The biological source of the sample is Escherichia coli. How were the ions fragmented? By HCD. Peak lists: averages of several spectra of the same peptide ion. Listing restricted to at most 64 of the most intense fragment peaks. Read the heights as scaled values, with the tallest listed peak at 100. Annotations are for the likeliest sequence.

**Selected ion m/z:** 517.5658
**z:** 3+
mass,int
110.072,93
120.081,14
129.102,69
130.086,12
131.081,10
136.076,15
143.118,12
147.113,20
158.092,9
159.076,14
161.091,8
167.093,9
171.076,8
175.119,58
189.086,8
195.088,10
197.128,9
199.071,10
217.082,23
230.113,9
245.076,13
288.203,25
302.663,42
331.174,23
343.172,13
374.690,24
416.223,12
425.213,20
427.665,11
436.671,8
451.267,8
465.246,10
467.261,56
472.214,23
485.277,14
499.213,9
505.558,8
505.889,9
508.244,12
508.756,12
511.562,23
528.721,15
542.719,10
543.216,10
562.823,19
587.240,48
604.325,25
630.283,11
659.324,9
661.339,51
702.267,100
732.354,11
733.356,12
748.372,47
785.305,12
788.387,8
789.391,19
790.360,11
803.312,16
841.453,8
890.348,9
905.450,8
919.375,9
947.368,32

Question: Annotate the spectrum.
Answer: 702.267 is b6, 110.072 is H immonium, 175.119 is y1, 467.261 is y3, 661.339 is y5, 587.240 is b5, 748.372 is y6, 302.663 is y4 2+, 947.368 is b9, 604.325 is y4, 288.203 is y2, 374.690 is y6 2+, 331.174 is y5 2+, 511.562 is precursor-H2O 3+, 472.214 is b4, 217.082 is internal-DT, 425.213 is y7 2+, 803.312 is b7, 136.076 is Y immonium, 343.172 is b3, 245.076 is internal-ED, 785.305 is b7-H2O, 543.216 is b10 2+ 13C, 195.088 is internal-GH, 199.071 is internal-DT-H2O, 542.719 is b10 2+, 158.092 is y1-NH3, 919.375 is a9, 167.093 is internal-GH-CO, 890.348 is b8, 171.076 is internal-TS-H2O, 189.086 is internal-TS, 436.671 is b8-H2O 2+, 161.091 is internal-TS-CO

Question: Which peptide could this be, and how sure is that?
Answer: RGEEDDTSGHY(+15.99)LR - 99%

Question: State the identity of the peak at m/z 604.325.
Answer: The ion y4 accounts for m/z 604.325: the last 4 residues (HYLR), charge 1+.